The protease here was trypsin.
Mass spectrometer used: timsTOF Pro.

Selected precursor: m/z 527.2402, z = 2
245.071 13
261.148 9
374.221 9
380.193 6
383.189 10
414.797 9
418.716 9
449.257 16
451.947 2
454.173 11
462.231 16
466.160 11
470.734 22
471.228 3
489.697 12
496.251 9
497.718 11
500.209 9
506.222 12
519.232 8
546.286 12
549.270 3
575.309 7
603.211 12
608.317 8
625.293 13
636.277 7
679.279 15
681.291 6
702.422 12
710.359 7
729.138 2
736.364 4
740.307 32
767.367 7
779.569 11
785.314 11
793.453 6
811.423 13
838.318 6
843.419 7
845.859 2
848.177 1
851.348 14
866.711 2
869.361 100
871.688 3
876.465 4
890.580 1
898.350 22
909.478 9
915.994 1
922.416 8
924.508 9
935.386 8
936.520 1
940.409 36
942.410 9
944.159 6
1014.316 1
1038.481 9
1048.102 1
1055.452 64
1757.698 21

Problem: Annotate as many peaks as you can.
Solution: y4 496.251; y5 625.293; y7 869.361; y7-H2O 851.348

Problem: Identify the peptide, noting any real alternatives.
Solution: {"LAEDEASYR": "confident, 99%"}

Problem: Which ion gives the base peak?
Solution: m/z 869.361 is labelled y7, which refers to the last 7 residues (EDEASYR), charge 1+.

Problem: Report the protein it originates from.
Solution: dihydropyrimidinase (PDIGIT_LOCUS1697, A0A9W4U5C9), residues 223 to 231.

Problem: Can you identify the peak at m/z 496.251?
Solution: m/z 496.251 corresponds to y4, i.e. the last 4 residues (ASYR), charge 1+.

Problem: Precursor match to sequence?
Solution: With a calculated m/z of 527.2460, the error comes to -11.0 ppm.